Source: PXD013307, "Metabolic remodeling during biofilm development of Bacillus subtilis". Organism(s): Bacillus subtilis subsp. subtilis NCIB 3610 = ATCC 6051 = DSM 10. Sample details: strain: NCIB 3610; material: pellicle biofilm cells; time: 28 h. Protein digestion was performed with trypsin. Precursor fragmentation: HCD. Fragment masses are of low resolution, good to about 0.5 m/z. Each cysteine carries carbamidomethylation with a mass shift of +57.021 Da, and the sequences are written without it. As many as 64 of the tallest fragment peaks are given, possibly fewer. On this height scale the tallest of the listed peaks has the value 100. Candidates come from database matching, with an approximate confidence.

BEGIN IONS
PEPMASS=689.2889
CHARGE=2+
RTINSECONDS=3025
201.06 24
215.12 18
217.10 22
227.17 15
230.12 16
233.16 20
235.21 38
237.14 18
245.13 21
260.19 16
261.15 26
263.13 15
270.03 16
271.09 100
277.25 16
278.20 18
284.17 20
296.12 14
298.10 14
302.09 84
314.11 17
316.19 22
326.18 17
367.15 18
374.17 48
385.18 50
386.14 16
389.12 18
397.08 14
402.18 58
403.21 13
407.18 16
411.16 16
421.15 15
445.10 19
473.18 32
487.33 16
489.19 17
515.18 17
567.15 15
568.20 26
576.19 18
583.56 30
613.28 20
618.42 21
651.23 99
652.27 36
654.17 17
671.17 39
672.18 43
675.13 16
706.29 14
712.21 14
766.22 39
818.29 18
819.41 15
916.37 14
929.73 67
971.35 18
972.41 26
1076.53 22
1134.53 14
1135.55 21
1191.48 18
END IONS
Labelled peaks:
260.19 → y2-H2O
261.15 → y2-NH3
278.20 → y2
284.17 → b3-H2O
302.09 → b3
326.18 → y5++
389.12 → y3-H2O
407.18 → y3
421.15 → a4
651.23 → y5
652.27 → y5 M+1
766.22 → y6
929.73 → y7
971.35 → b8
1076.53 → y8
1191.48 → y9
Hits:
1) DADFYDPFEMK (prob. 99%)
Modified residues: none; Calculated mass: 1376.5595 Da; Mass error: +2.7 ppm; Intensity explained: 32%; Bond coverage: 7 of 10; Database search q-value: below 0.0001; Residues the ladder does not order: D1-A2, P7-F8, M10-K11